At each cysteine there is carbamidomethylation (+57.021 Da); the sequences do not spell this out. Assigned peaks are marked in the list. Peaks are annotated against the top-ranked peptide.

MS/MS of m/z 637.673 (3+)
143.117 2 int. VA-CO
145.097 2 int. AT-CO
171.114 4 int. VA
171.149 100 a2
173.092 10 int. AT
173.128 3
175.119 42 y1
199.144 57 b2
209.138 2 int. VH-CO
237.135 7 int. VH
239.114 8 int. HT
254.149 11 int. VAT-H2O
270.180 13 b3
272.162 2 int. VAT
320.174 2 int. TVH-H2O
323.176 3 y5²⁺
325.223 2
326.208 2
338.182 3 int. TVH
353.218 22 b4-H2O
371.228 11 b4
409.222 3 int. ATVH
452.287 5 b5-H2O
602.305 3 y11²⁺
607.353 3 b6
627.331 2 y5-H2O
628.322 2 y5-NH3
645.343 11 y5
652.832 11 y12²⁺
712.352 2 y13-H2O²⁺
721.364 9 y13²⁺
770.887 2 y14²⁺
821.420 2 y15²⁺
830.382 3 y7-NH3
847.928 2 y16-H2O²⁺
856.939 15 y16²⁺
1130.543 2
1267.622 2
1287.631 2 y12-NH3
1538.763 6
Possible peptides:
1. VVATVHTATALSDAQRDR (high, 90%)
Mods: none; Molecular formula: C79H135N27O28; Theoretical neutral mass: 1909.9970 Da; Intensity explained: 96%; Bonds covered: 8 of 17; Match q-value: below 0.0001; Measured neutral mass: 1909.997 Da

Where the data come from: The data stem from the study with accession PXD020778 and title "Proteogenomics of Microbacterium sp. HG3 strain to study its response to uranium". The sample was obtained from Microbacterium sp. Recorded for this sample: strain: HG3. The digestion used trypsin. Spectra from Q Exactive HF.